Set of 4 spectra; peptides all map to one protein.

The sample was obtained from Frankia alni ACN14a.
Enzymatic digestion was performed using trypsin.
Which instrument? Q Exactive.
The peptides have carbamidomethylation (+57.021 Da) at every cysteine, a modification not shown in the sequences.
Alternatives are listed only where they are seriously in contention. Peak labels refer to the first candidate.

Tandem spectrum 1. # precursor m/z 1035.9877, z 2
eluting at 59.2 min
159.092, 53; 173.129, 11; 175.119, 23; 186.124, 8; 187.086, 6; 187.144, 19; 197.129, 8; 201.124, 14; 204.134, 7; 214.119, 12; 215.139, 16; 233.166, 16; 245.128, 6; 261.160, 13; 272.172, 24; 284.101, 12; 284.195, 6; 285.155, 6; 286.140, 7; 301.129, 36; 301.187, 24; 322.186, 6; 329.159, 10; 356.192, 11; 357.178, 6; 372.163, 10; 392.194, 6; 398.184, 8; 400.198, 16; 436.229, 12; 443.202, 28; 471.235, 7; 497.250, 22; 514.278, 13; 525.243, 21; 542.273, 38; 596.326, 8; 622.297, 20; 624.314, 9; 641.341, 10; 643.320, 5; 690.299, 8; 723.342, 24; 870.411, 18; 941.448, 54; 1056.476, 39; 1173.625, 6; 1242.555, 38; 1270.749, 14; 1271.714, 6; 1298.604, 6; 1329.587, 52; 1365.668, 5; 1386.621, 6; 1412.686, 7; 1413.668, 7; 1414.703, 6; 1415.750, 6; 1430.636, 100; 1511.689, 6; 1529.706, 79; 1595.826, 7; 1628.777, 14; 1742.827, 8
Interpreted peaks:
ion	m/z
y1 +R	175.12
y2 +F	322.19
y3 +N	436.23
y5 +GE	622.30
y6 +T	723.34
y7 +F	870.41
y8 +A	941.45
y9 +D	1056.48
y10 +W	1242.56
y11 +S	1329.59
y12 +T	1430.64
y13 +V	1529.71
y14 +V	1628.78
y15 +N	1742.83
b3 +AAW	329.16
b4 +N	443.20
b5 +V	542.27
b6 +V	641.34
y13-H2O	1511.69
b5-NH3	525.24
b6-NH3	624.31
a5	514.28
int VT-CO	173.13
int NV-CO	186.12
int VT	201.12
int NV	214.12
int WN	301.13
int WNV	400.20
int AWNV	471.24
immonium W	159.09
Likeliest peptide: AAWNVVTSWDAFTGENFR 99%

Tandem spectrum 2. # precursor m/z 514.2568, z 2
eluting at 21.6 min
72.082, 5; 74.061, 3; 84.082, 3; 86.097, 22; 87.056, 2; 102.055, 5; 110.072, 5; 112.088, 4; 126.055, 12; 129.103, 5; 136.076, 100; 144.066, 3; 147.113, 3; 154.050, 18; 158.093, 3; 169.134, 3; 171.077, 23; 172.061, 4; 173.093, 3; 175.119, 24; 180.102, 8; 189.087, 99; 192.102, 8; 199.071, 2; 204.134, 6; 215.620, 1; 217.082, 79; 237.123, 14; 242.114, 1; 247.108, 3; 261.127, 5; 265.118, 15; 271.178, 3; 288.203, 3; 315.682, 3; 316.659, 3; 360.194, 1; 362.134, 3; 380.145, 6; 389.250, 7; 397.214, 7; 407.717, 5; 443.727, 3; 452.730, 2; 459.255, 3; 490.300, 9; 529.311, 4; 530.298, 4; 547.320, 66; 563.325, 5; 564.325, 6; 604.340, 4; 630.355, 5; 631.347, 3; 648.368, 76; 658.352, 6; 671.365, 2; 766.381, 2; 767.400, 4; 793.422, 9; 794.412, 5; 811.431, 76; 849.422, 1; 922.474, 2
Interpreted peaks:
ion	m/z
y1 +R	175.12
y2 +L	288.20
y3 +T	389.25
y4 +T	490.30
y5 +G	547.32
y6 +T	648.37
y7 +Y	811.43
b2 +SE	217.08
b3 +Y	380.15
y1-NH3	158.09
y2-NH3	271.18
y5-H2O	529.31
y5-NH3	530.30
y6-H2O	630.36
y6-NH3	631.35
y6-H2O++	315.68
y7-H2O	793.42
y7-NH3	794.41
y7-H2O++	397.21
b2-H2O	199.07
b3-H2O	362.13
a2	189.09
int YT-CO	237.12
int YT-H2O	247.11
int YT	265.12
immonium T	74.06
immonium L/I	86.10
immonium E	102.06
immonium R-NH3	112.09
immonium Y	136.08
Likeliest peptide: SEYTGTTLR 99%

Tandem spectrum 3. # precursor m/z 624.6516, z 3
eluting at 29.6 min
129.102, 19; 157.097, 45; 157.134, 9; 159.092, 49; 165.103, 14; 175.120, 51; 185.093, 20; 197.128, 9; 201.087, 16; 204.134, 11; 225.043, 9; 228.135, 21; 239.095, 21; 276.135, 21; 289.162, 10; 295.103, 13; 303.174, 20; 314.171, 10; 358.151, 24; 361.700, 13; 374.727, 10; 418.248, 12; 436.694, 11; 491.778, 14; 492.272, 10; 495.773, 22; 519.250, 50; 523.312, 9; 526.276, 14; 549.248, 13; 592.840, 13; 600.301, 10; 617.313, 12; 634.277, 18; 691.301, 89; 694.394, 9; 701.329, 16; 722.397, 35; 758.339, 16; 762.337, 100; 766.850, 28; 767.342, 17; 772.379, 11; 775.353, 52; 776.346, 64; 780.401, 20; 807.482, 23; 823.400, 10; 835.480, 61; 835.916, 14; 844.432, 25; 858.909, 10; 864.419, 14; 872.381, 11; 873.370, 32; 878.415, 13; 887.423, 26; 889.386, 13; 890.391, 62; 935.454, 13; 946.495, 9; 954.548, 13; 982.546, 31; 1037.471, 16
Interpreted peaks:
ion	m/z
y1 +R	175.12
y3 +AG	303.17
y5 +SE	519.25
y6 +D	634.28
y7 +G	691.30
y8 +A	762.34
y9 +Q	890.39
y10 +F	1037.47
y15++	780.40
y16++ +Q	844.43
b2 +SP	185.09
b5 +QGR	526.28
b7 +PV	722.40
b7++	361.70
b8 +I	835.48
b8++	418.25
b9 +F	982.55
b9++	491.78
y9-H2O	872.38
y9-NH3	873.37
y9-H2O++	436.69
y16-NH3++	835.92
a2	157.10
a8	807.48
a9	954.55
int PV	197.13
int EA	201.09
int FQ	276.14
Likeliest peptide: SPQGRPVIFQAGDSEAGR 99%

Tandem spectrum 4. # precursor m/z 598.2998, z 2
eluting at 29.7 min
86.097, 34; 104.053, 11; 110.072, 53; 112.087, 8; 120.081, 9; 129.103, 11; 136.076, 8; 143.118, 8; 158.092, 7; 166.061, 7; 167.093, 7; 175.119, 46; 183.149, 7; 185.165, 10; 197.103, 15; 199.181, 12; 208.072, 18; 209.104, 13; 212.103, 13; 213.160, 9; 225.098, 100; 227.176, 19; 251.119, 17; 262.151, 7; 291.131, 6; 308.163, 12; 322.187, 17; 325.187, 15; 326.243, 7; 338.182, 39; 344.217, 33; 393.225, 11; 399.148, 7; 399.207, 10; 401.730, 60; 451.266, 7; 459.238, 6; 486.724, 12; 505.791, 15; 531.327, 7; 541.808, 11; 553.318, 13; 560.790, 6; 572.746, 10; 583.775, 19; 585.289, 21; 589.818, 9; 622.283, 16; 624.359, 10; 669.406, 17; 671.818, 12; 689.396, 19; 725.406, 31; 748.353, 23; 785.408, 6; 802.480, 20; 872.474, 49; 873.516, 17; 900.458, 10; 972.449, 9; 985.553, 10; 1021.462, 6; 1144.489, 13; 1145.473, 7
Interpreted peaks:
ion	m/z
y1 +R	175.12
y5	531.33
y6++ +R	344.22
y7++ +D	401.73
y8++ +D	459.24
b9	1021.46
y1-NH3	158.09
y6-H2O	669.41
y8-NH3	900.46
a2	251.12
immonium L/I	86.10
immonium M	104.05
immonium R-NH3	112.09
immonium F	120.08
Likeliest peptide: MFDDRLATAR 99%

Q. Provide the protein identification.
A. FMNH2-utilizing oxygenase (FRAAL4884, Q0RG64).

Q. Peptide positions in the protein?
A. AAWNVVTSWDAFTGENFR (123-140), SPQGRPVIFQAGDSEAGR (209-226), MFDDRLATAR (343-352), SEYTGTTLR (431-439).

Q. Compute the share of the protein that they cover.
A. They cover 12% of the protein, 55 of its 448 residues.